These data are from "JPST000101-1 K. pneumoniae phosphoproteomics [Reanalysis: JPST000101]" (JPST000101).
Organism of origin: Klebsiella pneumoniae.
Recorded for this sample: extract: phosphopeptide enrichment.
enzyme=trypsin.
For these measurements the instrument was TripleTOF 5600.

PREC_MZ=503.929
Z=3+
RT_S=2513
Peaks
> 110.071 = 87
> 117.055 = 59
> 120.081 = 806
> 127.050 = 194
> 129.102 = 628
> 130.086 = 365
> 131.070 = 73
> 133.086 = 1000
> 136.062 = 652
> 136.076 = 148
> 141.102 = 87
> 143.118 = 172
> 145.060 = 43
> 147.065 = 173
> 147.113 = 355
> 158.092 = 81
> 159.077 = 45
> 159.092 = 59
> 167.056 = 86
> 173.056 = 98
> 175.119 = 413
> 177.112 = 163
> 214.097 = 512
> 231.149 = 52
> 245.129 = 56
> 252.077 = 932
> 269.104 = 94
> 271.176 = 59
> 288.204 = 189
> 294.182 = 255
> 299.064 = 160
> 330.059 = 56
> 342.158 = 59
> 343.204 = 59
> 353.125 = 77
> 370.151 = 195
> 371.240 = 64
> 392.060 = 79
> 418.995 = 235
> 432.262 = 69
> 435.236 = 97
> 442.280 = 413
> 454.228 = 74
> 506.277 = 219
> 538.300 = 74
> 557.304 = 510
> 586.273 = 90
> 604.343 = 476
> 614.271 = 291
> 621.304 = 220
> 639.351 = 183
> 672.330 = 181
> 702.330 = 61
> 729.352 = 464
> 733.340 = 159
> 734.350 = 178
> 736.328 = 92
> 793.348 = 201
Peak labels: 175.12 -> y1+ +R, 288.20 -> y2+ +L, 435.24 -> y3+ +M[+15.9949], 506.28 -> y4+ +A, 621.30 -> y5+ +D, 736.33 -> y6+ +D, 793.35 -> y7+ +G, 604.34 -> b6+, 158.09 -> y1-NH3+, 271.18 -> y2-NH3+, 371.24 -> y3-CH4SO+, 442.28 -> y4-CH4SO+, 245.13 -> y4-NH3++, 557.30 -> y5-CH4SO+, 672.33 -> y6-CH4SO+, 729.35 -> y7-CH4SO+, 120.08 -> immonium F
Rank 1: KFVTAGLGDDAM[+15.9949]LR (confidence 0.99)
Mods: oxidation on M12 | Elemental formula: C65H108N18O21S | Monoisotopic mass: 1508.7657 Da | Share of listed intensity explained: 35% | Precursor neutral mass: 1508.765 Da | Order not shown by the fragments: K1-G6